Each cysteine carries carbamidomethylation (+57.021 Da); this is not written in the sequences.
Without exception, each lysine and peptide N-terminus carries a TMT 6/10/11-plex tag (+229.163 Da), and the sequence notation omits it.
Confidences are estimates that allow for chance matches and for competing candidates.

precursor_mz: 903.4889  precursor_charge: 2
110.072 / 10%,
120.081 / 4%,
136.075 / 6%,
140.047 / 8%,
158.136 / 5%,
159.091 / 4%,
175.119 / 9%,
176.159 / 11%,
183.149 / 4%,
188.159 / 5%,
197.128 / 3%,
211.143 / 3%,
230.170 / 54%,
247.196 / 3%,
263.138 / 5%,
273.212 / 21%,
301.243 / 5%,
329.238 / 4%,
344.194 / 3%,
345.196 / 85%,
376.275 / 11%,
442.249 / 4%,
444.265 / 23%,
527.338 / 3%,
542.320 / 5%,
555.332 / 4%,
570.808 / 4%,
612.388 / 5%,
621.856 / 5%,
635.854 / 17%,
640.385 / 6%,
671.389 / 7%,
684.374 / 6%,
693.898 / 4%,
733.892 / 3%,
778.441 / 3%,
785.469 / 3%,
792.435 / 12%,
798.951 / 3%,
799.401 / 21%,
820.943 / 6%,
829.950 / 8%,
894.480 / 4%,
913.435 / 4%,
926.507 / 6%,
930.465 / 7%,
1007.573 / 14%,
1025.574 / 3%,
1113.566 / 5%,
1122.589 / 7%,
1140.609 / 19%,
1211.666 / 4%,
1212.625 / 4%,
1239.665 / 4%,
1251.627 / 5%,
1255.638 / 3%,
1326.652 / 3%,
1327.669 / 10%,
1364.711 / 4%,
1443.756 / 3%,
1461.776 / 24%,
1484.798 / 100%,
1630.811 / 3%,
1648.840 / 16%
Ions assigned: 1484.798: b(9), 345.196: b(1), 230.170: whole tag, 1461.776: y(11), 799.401: b(5), 635.854: b(7)(2+), 1007.573: y(7), 792.435: b(10)(2+), 1122.589: y(8), 820.943: b(11)(2+), 926.507: int. PLEDNK, 684.374: b(4), 1251.627: y(9), 183.149: int. PL-28, 120.081: Imm-F, 442.249: b(2), 913.435: b(6), 555.332: b(3), 1364.711: y(10), 894.480: precursor-18(2+), 211.143: int. PL, 733.892: b(9)-18(2+), 527.338: a(3), 1443.756: y(11)-18
Proposed peptide: DPLEDNKVDVGF
Match confidence: secure, 99%
Formula: C75[13C]8H130N16[15N]2O26
Explained intensity: 60%
Backbone bonds with an ion: 10 of 11
Species: Nematostella vectensis
Measured neutral mass: 1804.963 Da
Specificity: one end was not made by the enzyme

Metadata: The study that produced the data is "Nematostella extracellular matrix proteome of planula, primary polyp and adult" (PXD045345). Sampled organism(s): Nematostella vectensis. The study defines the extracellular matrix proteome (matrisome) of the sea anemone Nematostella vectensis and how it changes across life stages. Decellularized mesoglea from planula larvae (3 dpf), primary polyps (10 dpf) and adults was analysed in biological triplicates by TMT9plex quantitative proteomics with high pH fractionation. Conditions of this sample: material: decellularized mesoglea (extracellular matrix). Digestion enzyme: trypsin. The instrument used was Q Exactive.